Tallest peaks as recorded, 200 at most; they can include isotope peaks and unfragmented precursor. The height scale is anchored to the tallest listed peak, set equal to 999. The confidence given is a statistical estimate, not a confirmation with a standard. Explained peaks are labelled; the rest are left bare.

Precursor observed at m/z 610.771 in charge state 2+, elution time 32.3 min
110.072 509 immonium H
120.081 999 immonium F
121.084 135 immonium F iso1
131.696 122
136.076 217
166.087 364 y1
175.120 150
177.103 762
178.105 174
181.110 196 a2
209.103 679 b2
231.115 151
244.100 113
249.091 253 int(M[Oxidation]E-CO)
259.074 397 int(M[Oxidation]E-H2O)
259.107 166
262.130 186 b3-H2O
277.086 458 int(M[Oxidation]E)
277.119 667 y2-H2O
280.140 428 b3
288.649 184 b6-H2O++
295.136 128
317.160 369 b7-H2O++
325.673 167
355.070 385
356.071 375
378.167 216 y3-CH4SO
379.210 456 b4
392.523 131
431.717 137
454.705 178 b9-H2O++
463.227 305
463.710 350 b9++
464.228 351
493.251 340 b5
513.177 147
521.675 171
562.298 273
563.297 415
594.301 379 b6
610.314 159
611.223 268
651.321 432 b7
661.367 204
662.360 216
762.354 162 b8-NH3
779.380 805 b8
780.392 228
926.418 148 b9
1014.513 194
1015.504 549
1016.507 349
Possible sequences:
* HAAVNTGQM[Oxidation]EF (confidence 99%)
Modified residues: oxidation on M9 | Share of listed intensity explained: 57% | Taxon: Homo sapiens | Measured neutral mass: 1219.527 Da | Stretches of unproven order: H1-A2

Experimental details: The sample is from Homo sapiens. Experimental condition: material: laser-microdissected kidney biopsy tissue (FFPE); clinical group: idiopathic nephrotic syndrome. Enzyme: trypsin. The fragmentation method was HCD, and the measurements were made on Orbitrap Exploris 480.